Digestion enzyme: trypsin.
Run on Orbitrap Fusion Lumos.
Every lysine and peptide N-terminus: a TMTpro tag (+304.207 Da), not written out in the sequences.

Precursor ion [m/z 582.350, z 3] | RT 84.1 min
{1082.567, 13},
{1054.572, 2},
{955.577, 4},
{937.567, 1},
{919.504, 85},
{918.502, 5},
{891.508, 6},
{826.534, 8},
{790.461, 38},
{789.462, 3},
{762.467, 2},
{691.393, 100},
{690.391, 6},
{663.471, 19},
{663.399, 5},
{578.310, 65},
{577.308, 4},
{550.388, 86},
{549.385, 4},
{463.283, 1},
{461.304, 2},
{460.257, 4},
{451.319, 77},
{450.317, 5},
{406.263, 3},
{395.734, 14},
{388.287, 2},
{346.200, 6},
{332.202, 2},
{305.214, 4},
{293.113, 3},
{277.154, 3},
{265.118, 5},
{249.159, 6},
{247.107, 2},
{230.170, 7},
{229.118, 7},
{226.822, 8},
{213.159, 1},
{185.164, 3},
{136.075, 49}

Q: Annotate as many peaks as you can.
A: 136.075 = Y immonium; 185.164 = int. IV-CO; 213.159 = int. IV; 229.118 = int. DI; 249.159 = int. YL-CO; 265.118 = int. EY-CO; 277.154 = int. YL; 293.113 = int. EY; 305.214 = intact tag; 406.263 = b1; 451.319 = y1; 463.283 = b2; 550.388 = y2; 578.310 = b3; 663.399 = a4; 663.471 = y3; 691.393 = b4; 762.467 = a5; 790.461 = b5; 826.534 = y4; 891.508 = a6; 919.504 = b6; 937.567 = y5-H2O; 955.577 = y5; 1054.572 = a7; 1082.567 = b7

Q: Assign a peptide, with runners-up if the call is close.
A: TGDIVEYLVK (0.99)